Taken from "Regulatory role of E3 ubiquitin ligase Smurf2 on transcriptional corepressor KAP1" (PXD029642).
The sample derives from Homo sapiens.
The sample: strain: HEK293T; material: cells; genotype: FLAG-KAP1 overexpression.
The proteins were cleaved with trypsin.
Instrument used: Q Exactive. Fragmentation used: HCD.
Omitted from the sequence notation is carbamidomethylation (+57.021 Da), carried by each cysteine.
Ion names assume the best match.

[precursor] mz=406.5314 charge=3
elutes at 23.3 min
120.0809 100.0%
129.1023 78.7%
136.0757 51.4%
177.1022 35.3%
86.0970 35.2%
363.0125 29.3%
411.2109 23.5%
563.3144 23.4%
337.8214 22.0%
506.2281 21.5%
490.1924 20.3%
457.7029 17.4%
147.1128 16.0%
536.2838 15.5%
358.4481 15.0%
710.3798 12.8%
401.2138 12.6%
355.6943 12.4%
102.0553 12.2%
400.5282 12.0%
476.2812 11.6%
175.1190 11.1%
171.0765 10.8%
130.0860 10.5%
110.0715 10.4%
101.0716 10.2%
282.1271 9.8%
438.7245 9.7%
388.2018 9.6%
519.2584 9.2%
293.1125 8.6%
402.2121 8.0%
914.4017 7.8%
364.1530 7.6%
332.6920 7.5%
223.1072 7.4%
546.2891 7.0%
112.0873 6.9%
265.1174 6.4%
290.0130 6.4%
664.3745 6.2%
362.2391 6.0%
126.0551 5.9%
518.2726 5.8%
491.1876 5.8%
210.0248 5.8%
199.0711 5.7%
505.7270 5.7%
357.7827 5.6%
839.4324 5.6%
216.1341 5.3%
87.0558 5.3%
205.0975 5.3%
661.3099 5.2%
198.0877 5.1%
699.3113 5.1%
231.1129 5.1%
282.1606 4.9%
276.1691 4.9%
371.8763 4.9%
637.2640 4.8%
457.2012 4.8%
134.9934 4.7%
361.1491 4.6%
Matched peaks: 147.1128 = y1 +K; 362.2391 = y3 +SK; 476.2812 = y4 +N; 563.3144 = y5 +S; 282.1606 = y5++; 710.3798 = y6 +F; 355.6943 = y6++; 839.4324 = y7 +E; 129.1023 = y1-H2O; 130.0860 = y1-NH3; 546.2891 = y5-NH3; 411.2109 = y7-H2O++; 198.0877 = b2-H2O; 199.0711 = b2-NH3; 361.1491 = b3-H2O; 490.1924 = b4-H2O; 637.2640 = b5-H2O; 101.0716 = a1; 400.5282 = precursor-H2O+++; 87.0558 = N immonium; 102.0553 = E immonium; 120.0809 = F immonium; 136.0757 = Y immonium
Proposed peptide: QSYEFSNSKK 0.99
Elemental formula: C53H80N14O19 | Calculated mass: 1216.5724 Da | Mass error: -0.0 ppm | Bond coverage: 6 of 9 | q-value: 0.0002 | Source protein: Zinc finger protein 181 (ZNF181, Q2M3W8) | Protein's organism: Homo sapiens | Order taken from the database: Q1-Y3, S8-K9